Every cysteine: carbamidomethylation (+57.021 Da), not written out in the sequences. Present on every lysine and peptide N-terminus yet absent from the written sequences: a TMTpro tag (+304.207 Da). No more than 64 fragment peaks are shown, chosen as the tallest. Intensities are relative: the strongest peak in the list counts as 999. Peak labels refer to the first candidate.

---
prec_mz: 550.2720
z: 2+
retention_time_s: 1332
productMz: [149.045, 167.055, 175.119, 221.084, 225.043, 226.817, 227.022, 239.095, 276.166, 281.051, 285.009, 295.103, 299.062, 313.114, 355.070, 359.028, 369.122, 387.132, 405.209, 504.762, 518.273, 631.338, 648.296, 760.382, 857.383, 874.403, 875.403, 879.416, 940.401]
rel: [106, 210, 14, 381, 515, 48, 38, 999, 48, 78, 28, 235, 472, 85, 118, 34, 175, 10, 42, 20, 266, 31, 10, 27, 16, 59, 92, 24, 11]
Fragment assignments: y1+ (175.119); y2+ (276.166); y3+ (405.209); parent-CH4SO++ (518.273); b4-CH4SO+ (631.338); y6+ (648.296); b5-CH4SO+ (760.382)
Peptide call: M[Oxidation]GADETR
Conf.: 0.90
Mass error: -0.5 ppm | Cleavages seen: 4 of 6 | Order not fixed by the main ion series: G2-D4

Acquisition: Peptides were generated by digestion with trypsin. Instrument for these spectra: Orbitrap Fusion Lumos.